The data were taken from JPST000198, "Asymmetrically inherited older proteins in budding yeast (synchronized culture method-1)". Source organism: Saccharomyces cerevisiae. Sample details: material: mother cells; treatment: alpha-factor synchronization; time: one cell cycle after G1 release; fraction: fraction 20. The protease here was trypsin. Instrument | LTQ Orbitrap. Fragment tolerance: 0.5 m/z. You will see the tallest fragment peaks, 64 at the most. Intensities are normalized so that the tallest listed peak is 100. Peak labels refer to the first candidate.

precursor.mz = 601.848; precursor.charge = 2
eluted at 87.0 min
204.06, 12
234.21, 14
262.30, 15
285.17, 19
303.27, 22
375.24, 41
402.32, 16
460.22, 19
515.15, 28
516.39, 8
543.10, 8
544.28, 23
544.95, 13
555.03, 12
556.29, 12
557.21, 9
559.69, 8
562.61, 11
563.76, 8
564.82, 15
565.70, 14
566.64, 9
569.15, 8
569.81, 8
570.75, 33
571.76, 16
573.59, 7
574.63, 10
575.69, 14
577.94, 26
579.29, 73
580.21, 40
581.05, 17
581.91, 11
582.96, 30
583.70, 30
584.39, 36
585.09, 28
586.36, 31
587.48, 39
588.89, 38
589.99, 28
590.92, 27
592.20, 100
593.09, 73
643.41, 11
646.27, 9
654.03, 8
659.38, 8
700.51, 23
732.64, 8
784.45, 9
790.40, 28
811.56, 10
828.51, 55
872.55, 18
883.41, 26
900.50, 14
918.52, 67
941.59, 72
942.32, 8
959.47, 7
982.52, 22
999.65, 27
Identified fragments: y2 204.06 | a2 234.21 | y3-H2O 285.17 | y3 303.27 | b3 375.24 | y4 402.32 | y10 2+ 544.95 | y6 586.36 | y7 700.51 | b7-NH3 784.45 | y8 828.51 | a8 872.55 | b8-NH3 883.41 | b8 900.50 | y9 941.59 | b9-NH3 982.52 | b9 999.65
Suggested sequence: NFLQNALVVGK (0.99)
PTMs: none
Elemental formula: C55H91N15O15
Matched intensity: 29%
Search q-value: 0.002
Protein match: E3 SUMO-protein ligase SIZ1 (SIZ1, Q04195)
Protein's organism: Saccharomyces cerevisiae